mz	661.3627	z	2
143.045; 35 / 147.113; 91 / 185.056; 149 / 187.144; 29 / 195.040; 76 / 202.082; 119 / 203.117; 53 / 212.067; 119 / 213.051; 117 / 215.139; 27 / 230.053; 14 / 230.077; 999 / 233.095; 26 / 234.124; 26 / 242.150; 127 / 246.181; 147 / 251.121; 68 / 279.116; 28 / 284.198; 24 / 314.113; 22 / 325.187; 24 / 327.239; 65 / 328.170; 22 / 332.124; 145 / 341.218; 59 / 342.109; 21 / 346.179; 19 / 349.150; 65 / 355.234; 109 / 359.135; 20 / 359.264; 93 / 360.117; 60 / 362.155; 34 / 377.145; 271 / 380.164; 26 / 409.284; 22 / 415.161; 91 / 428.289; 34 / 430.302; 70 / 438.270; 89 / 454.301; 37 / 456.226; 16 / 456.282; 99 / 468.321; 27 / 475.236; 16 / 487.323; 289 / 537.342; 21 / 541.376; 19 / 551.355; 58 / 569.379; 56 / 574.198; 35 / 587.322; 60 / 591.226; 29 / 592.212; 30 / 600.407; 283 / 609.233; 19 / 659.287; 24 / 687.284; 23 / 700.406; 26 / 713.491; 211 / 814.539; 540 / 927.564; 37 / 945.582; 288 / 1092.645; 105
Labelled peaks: y1 147.113, y2 246.181, y3 359.264, y4 430.302, y5 487.323, y6 600.407, y7 713.491, y8 814.539, y9 945.582, y10 1092.645, b2 230.077, b3 377.145, b5 609.233, y9-H2O 927.564, b2-H2O 212.067, b2-NH3 213.051, b3-H2O 359.135, b3-NH3 360.117, b5-H2O 591.226, b5-NH3 592.212, a2 202.082, a3 349.150, int TL-CO 187.144, int TL 215.139, int MT 233.095, int LGA 242.150, int FM-CO 251.121, int FM 279.116, int LLG 284.198, int MTL-H2O 328.170, int GAIV 341.218, int MTL 346.179, int LLGA 355.234, int FMT-H2O 362.155, int FMT 380.164
Peptide candidates: {"DNFMTLLGAIVK": "99%"}
PTMs: none | Elemental formula: C60H100N14O17S | Precursor mass error: -0.2 ppm | Explained intensity: 77% | Bond coverage: 10 of 11 | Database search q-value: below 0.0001 | From protein: Large ribosomal subunit protein uL1 (rplA, Q6MJ04) | Protein's organism: Bdellovibrio bacteriovorus | Order not shown by the fragments: D1-N2

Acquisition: Recorded for this sample: organism: Bdellovibrio bacteriovorus; material: cells; extract: whole cell extract; method: Q Exactive, HCD, 120 min gradient. Digestion protease: trypsin. Fragmentation: HCD.